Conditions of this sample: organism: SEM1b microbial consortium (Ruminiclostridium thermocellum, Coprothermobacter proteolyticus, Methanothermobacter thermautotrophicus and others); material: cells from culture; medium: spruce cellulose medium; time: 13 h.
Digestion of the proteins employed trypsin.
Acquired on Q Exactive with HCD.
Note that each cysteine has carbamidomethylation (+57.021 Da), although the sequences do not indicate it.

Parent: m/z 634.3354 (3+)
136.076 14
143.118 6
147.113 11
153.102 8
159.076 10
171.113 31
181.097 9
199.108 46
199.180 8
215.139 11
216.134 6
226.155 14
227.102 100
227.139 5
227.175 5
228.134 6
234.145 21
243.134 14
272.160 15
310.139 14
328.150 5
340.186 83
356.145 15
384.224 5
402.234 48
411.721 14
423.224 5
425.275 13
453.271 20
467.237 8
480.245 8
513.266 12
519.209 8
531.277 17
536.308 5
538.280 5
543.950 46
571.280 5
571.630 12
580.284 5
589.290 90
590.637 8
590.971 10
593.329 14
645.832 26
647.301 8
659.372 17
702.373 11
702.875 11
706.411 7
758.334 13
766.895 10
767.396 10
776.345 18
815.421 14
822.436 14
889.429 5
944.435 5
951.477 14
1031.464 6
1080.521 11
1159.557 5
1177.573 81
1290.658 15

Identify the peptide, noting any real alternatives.
LGTPEILPEEYKEPASK (0.99)

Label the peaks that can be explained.
y1 = 147.113 | y2 = 234.145 | y4 = 402.234 | y5 = 531.277 | y6 = 659.372 | y7 = 822.436 | y7^2 = 411.721 | y8 = 951.477 | y9 = 1080.521 | y10 = 1177.573 | y10^2 = 589.290 | y11 = 1290.658 | y11^2 = 645.832 | y12^2 = 702.373 | y13^2 = 766.895 | y14^2 = 815.421 | y14^3 = 543.950 | b2 = 171.113 | b3 = 272.160 | y2-H2O = 216.134 | y4-H2O = 384.224 | y5-H2O = 513.266 | y8-H2O^2 = 467.237 | y10-H2O = 1159.557 | y10-H2O^2 = 580.284 | b2-H2O = 153.102 | b5-H2O = 480.245 | b6-H2O = 593.329 | b7-H2O = 706.411 | a2 = 143.118 | GT internal = 159.076 | TP-H2O internal = 181.097 | TP internal = 199.108 | IL-CO internal = 199.180 | EI-CO internal = 215.139 | PE internal = 227.102 | IL internal = 227.175 | EI internal = 243.134 | TPE-H2O internal = 310.139 | TPE internal = 328.150 | PEI internal = 340.186 | PEE internal = 356.145 | PEIL internal = 453.271 | PEEY internal = 519.209 | PEEYK internal = 647.301 | PEEYKE internal = 776.345 | Y immonium = 136.076 | y12^2 iso1 = 702.875 | y13^2 iso1 = 767.396